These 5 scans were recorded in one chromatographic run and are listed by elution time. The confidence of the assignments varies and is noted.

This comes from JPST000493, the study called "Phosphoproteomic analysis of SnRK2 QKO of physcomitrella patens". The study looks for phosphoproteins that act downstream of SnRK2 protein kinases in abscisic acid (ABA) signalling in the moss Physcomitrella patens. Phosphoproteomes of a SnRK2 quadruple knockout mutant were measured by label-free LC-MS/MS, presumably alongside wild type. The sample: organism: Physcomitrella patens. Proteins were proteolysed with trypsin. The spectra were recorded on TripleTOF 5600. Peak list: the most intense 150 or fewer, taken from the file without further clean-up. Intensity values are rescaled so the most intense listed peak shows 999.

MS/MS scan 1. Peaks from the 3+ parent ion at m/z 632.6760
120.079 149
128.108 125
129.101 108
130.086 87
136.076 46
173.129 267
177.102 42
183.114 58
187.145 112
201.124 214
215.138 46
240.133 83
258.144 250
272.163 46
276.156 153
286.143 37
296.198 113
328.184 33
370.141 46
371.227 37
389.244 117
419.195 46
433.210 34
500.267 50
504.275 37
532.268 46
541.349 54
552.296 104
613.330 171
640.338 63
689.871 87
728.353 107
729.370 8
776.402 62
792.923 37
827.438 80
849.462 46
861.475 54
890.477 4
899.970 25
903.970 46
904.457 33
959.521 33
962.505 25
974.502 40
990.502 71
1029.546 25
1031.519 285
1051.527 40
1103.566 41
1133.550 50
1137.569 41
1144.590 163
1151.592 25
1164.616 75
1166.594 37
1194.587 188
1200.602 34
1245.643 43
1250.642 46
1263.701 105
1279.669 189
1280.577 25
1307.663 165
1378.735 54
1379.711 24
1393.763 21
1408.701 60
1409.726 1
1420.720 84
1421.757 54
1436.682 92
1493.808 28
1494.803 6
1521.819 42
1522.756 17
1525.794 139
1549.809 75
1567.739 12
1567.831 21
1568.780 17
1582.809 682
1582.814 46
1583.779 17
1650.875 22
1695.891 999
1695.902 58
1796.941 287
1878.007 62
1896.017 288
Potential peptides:
  VTLGFVDLLRDDYIEK, probability 99%
Fragment matches:
| m/z | ion |
|---|---|
| 1695.89 | y_14 |
| 1582.81 | y_13 |
| 1896.02 | precursor |
| 1796.94 | y_15 |
| 173.13 | a_2 |
| 258.14 | y_2-H2O |
| 201.12 | b_2 |
| 1279.67 | y_10 |
| 276.16 | y_2 |
| 120.08 | immonium F |
| 1525.79 | y_12 |
| 389.24 | y_3 |
| 296.20 | b_3-H2O |
| 187.15 | int TL-CO |
| 129.10 | y_1-H2O |
| 552.30 | y_4 |
| 130.09 | y_1-NH3 |
| 689.87 | y_11²⁺ |
| 1164.62 | y_9 |
| 640.34 | y_10²⁺ |
| 183.11 | b_2-H2O |
| 1378.74 | y_11 |
| 419.20 | int GFVD |
| 136.08 | immonium Y |
| 215.14 | int TL |
| 272.16 | int TLG |
| 1051.53 | y_8 |
| 371.23 | b_4 |
| 890.48 | y_15-NH3²⁺ |

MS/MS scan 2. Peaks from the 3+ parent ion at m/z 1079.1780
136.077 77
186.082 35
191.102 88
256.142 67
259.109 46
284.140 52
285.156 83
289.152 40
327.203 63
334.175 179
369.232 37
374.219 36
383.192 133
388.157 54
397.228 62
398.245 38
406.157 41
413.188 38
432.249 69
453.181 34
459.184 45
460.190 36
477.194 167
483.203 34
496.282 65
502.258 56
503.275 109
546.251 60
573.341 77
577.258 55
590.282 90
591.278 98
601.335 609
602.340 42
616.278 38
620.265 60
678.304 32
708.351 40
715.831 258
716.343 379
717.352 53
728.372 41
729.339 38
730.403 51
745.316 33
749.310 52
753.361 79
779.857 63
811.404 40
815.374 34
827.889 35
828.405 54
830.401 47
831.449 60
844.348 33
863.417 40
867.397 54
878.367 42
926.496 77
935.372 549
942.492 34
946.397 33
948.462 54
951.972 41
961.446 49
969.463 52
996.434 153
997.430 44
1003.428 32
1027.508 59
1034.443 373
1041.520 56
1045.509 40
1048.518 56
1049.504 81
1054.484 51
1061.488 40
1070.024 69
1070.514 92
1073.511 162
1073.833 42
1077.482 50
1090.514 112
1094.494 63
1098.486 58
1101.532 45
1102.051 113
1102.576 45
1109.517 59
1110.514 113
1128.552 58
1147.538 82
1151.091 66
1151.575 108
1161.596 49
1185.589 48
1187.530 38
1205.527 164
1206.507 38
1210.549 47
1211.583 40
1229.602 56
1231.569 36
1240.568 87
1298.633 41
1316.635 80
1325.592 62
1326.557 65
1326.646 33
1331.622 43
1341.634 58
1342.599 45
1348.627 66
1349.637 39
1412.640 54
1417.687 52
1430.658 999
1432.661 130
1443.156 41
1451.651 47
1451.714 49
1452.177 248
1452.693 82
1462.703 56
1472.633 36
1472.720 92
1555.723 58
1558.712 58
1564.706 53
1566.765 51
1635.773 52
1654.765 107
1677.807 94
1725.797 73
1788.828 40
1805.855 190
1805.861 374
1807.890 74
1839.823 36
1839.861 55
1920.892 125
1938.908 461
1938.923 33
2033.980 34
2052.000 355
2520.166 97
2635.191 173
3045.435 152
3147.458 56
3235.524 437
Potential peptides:
  GIYPAVDPLDSTSTM[Oxidation]LQPWIVGEEHYETA, probability 99%
Fragment matches:
| m/z | ion |
|---|---|
| 1430.66 | y_12 |
| 601.34 | b_6 |
| 935.37 | y_8 |
| 3235.52 | precursor |
| 1805.86 | b_17 |
| 1034.44 | y_9 |
| 715.83 | y_12²⁺ |
| 334.18 | b_3 |
| 2635.19 | y_23 |
| 1073.51 | precursor-NH3³⁺ |
| 3045.44 | b_27 |
| 383.19 | int PAVD |
| 1654.77 | y_14-NH3 |
| 2520.17 | y_22 |
| 1677.81 | b_16 |
| 191.10 | y_2 |
| 1147.54 | y_10 |
| 1316.64 | b_13 |
| 136.08 | immonium Y |
| 573.34 | a_6 |
| 926.50 | b_9 |
| 256.14 | int PW-CO |
| 779.86 | y_13²⁺ |
| 620.27 | y_5 |
| 1558.71 | y_13 |
| 1128.55 | b_11 |
| 1041.52 | b_10 |
| 1229.60 | b_12 |
| 502.26 | b_5 |
| 1412.64 | y_12-H2O |
| 1564.71 | b_15 |
| 1417.69 | b_14 |
| 284.14 | int PW |
| 749.31 | y_6 |
| 1054.48 | y_18²⁺ |
| 1451.65 | y_26²⁺ |
| 459.18 | y_8-H2O²⁺ |
| 602.34 | b_6 13C |
| 1298.63 | b_13-H2O |
| 1443.16 | y_26-NH3²⁺ |
| 1211.58 | b_12-H2O |
| 1788.83 | b_17-NH3 |
| 827.89 | y_14-NH3²⁺ |
| 483.20 | y_4 |

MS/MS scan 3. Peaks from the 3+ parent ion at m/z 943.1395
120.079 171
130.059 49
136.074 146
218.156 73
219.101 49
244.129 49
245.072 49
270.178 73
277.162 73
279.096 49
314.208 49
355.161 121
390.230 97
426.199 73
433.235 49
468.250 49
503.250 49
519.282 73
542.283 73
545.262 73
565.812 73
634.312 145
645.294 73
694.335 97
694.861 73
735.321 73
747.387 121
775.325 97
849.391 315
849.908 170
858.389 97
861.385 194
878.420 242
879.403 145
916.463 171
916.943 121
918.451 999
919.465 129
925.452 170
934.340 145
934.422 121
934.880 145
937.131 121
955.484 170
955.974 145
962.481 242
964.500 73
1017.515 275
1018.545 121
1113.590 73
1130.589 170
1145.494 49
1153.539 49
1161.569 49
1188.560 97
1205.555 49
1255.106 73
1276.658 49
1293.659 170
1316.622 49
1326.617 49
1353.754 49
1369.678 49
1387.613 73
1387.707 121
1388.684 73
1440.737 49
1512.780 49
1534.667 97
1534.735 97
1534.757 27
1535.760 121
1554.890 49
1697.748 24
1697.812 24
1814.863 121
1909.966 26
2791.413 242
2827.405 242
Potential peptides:
  ILSGEFDSLPEQAFYLVGNIDEATAK, probability 99%
Fragment matches:
| m/z | ion |
|---|---|
| 918.45 | y_9 |
| 849.39 | b_8 |
| 1017.52 | y_10 |
| 962.48 | b_9 |
| 2827.41 | precursor |
| 120.08 | immonium F |
| 1130.59 | y_11 |
| 1293.66 | y_12 |
| 136.07 | immonium Y |
| 634.31 | y_6 |
| 355.16 | int PEQ |
| 747.39 | y_7 |
| 937.13 | precursor-H2O³⁺ |
| 390.23 | y_4 |
| 1188.56 | b_11 |
| 1534.74 | b_14 |
| 426.20 | int PEQA |
| 519.28 | y_5 |
| 565.81 | y_11²⁺ |
| 1113.59 | y_11-NH3 |
| 1440.74 | y_13 |
| 244.13 | int ATA |
| 314.21 | b_3 |
| 1276.66 | y_12-NH3 |
| 1316.62 | b_12 |
| 1369.68 | b_13-H2O |
| 1909.97 | b_17 |
| 1697.81 | b_15 |

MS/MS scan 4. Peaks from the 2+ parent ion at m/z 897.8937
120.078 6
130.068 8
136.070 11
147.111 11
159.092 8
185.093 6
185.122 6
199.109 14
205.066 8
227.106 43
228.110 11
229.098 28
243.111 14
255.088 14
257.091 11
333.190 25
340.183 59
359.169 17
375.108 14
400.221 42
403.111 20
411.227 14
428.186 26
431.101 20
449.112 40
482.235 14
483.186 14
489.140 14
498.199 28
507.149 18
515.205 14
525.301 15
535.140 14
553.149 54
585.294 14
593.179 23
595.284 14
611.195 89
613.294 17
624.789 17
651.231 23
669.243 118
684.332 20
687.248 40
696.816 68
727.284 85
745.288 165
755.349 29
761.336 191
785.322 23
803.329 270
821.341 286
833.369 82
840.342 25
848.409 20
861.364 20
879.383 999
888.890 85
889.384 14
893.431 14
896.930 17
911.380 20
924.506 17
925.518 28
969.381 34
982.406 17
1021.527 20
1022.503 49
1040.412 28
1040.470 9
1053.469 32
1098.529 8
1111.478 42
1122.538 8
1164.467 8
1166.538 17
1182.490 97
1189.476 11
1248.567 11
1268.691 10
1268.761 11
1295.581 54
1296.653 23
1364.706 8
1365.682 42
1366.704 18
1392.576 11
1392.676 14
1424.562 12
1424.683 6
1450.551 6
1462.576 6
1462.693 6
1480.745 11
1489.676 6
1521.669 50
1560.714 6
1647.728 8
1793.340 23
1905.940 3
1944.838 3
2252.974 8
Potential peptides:
  WSPELAAAC[Glutathione]EVWK, probability 85%
Fragment matches:
| m/z | ion |
|---|---|
| 761.34 | y_11²⁺ |
| 1182.49 | y_8 |
| 888.89 | precursor-H2O²⁺ |
| 1295.58 | y_9 |
| 1521.67 | y_11 |
| 969.38 | y_5 |
| 1040.41 | y_6 |
| 333.19 | y_2 |
| 684.33 | b_6 |
| 613.29 | b_5 |
| 595.28 | b_5-H2O |
| 889.38 | precursor-H2O²⁺ 13C |
| 147.11 | y_1 |
| 159.09 | immonium W |
| 1164.47 | y_8-H2O |
| 1462.58 | b_11 |

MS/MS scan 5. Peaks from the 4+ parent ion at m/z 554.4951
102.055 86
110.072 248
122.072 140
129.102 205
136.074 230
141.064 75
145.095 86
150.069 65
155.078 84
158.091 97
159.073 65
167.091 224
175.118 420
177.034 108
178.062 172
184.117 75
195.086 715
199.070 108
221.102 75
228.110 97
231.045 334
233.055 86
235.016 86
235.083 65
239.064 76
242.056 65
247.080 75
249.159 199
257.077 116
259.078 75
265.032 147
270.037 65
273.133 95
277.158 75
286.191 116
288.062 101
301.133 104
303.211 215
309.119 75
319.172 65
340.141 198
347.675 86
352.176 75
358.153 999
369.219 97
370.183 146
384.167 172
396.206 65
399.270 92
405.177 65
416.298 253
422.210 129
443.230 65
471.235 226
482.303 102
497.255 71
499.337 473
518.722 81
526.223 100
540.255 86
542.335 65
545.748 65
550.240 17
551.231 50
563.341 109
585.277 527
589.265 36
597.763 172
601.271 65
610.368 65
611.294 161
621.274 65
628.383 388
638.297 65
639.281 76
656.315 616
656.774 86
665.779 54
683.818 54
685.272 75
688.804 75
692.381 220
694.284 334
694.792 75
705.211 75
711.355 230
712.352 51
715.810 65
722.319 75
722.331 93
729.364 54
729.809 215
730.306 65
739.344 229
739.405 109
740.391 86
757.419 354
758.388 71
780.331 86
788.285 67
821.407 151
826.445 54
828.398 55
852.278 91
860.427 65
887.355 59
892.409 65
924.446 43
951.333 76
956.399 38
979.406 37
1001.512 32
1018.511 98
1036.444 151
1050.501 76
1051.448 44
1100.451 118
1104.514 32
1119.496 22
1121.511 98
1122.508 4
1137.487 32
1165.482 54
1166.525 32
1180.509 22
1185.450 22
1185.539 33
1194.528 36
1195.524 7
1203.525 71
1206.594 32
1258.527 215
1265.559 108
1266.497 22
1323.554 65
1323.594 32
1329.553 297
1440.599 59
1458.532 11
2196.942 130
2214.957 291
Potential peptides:
  GHYLNATAGTC[Glutathione]EEM[Oxidation]IKR, probability 45%
  GHYLNATAGTC[Glutathione]EEM[Oxidation]LKR, probability 45%
These differ only by I and L, which have the same mass.
Fragment matches (best match):
| m/z | ion |
|---|---|
| 358.15 | b_3 |
| 195.09 | b_2 |
| 656.32 | b_6 |
| 585.28 | b_5 |
| 499.34 | y_4-CH4SO |
| 175.12 | y_1 |
| 757.42 | y_6-CH4SO |
| 694.28 | y_9²⁺ |
| 2214.96 | precursor |
| 416.30 | y_3 |
| 110.07 | immonium H |
| 136.07 | immonium Y |
| 739.34 | b_7-H2O |
| 471.24 | b_4 |
| 167.09 | a_2 |
| 692.38 | y_5 |
| 303.21 | y_2 |
| 729.81 | y_10²⁺ |
| 340.14 | b_3-H2O |
| 821.41 | y_6 |
| 370.18 | b_7-H2O²⁺ |
| 286.19 | y_2-NH3 |
| 563.34 | y_4 |
| 158.09 | y_1-NH3 |
| 399.27 | y_3-NH3 |
| 102.06 | immonium E |
| 656.77 | y_8-H2O²⁺ |
| 780.33 | y_11²⁺ |
| 639.28 | b_6-NH3 |
| 685.27 | y_9-H2O²⁺ |
| 638.30 | b_6-H2O |
| 730.31 | y_10²⁺ 13C |
| 1440.60 | y_10-H2O |
| 828.40 | b_8 |
| 665.78 | y_8²⁺ |
| 550.24 | precursor-NH3⁴⁺ |